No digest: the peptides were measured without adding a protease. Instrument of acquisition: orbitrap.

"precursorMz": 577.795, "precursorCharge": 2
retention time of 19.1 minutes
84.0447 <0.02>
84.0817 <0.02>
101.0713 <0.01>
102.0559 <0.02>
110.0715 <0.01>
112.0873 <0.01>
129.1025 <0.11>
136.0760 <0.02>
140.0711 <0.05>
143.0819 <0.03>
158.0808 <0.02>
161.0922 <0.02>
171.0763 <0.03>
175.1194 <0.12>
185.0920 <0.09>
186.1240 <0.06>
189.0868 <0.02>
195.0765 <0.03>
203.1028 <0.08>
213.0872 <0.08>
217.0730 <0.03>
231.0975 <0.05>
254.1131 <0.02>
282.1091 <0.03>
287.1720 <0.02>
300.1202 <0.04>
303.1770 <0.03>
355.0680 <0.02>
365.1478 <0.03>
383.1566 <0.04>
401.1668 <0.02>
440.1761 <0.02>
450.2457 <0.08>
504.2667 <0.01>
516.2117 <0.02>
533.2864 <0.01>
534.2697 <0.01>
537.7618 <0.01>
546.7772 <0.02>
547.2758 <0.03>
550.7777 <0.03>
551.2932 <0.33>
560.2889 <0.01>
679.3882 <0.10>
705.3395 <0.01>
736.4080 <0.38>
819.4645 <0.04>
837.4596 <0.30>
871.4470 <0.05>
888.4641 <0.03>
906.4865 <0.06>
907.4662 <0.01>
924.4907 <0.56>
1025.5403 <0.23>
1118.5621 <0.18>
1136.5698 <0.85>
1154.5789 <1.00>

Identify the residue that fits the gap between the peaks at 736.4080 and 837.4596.
The residue matching the gap of 101.0516 is threonine (T), residue mass 101.0477.

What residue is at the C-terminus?
Arginine, symbol R.

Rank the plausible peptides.
ETSTGKTFQR
Certainty: high
Other contenders: none in contention

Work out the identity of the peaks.
| m/z | ion |
|---|---|
| 175.1194 | y1 |
| 303.1770 | y2 |
| 450.2457 | y3 |
| 551.2932 | y4 |
| 679.3882 | y5 |
| 736.4080 | y6 |
| 837.4596 | y7 |
| 924.4907 | y8 |
| 1025.5403 | y9 |
| 231.0975 | b2 |
| 705.3395 | b7 |
| 533.2864 | y4-H2O |
| 534.2697 | y4-NH3 |
| 906.4865 | y8-H2O |
| 907.4662 | y8-NH3 |
| 504.2667 | y9-H2O^2+ |
| 213.0872 | b2-H2O |
| 300.1202 | b3-H2O |
| 401.1668 | b4-H2O |
| 102.0559 | a1 |
| 203.1028 | a2 |
| 1154.5789 | prec |
| 161.0922 | int. TS-CO |
| 171.0763 | int. TS-H2O |
| 186.1240 | int. GK |
| 189.0868 | int. TS |
| 287.1720 | int. TGK |
| 84.0447 | immonium E-H2O |
| 84.0817 | immonium K-NH3 |
| 101.0713 | immonium Q |
| 112.0873 | immonium R-NH3 |